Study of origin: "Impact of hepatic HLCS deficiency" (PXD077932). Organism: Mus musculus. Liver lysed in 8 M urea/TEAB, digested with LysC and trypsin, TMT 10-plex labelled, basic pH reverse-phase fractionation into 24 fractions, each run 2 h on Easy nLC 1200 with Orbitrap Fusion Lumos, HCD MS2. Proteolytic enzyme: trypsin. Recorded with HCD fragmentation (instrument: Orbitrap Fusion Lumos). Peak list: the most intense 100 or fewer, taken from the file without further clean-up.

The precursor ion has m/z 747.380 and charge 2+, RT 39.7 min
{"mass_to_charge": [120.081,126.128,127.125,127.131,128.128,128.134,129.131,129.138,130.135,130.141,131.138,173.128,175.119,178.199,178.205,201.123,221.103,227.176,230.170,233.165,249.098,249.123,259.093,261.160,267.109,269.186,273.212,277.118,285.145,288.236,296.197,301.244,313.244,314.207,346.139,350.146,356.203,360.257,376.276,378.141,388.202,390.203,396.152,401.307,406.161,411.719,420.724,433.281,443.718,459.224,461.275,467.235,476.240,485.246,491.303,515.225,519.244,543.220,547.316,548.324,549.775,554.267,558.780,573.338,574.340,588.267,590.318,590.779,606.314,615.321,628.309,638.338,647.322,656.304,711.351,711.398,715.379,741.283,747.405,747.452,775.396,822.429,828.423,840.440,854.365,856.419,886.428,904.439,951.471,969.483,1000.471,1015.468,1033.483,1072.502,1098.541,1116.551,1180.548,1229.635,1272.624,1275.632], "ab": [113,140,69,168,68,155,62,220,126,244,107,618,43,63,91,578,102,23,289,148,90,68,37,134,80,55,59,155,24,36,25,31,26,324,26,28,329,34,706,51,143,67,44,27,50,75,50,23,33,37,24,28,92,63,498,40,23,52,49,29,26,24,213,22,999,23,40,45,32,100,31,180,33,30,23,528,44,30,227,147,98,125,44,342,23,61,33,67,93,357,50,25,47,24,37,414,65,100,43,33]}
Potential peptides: {"SIIFEEHM[Oxidation]DK[TMT6plex]": "99%"}
Molecular formula: C63[13C]4H105N14[15N]O21S
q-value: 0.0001
Organism: Mus musculus
Labelled peaks: 120.081 F immonium; 126.128 reporter ion; 127.125 reporter ion; 127.131 reporter ion; 128.128 reporter ion; 128.134 reporter ion; 129.131 reporter ion; 129.138 reporter ion; 130.135 reporter ion; 130.141 reporter ion; 131.138 reporter ion; 173.128 a2; 201.123 b2; 230.170 whole tag; 296.197 b3-H2O; 314.207 b3; 376.276 y1; 378.141 internal EEH-H2O; 390.203 internal IFE; 396.152 internal EEH; 406.161 internal FEE; 433.281 a4; 443.718 y5-H2O 2+; 461.275 b4; 491.303 y2; 519.244 internal IFEE; 543.220 internal FEEH; 558.780 y7-CH4SO 2+; 574.340 y3-CH4SO; 590.318 b5; 590.779 y7 2+; 615.321 y8-CH4SO 2+; 638.338 y3; 647.322 y8 2+; 711.398 y4-CH4SO; 715.379 prec-CH4SO 2+; 775.396 y4; 828.423 a7; 840.440 y5-CH4SO; 856.419 b7; 886.428 y5-H2O; 904.439 y5; 969.483 y6-CH4SO; 1015.468 y6-H2O; 1033.483 y6; 1116.551 y7-CH4SO; 1180.548 y7; 1229.635 y8-CH4SO; 1275.632 y8-H2O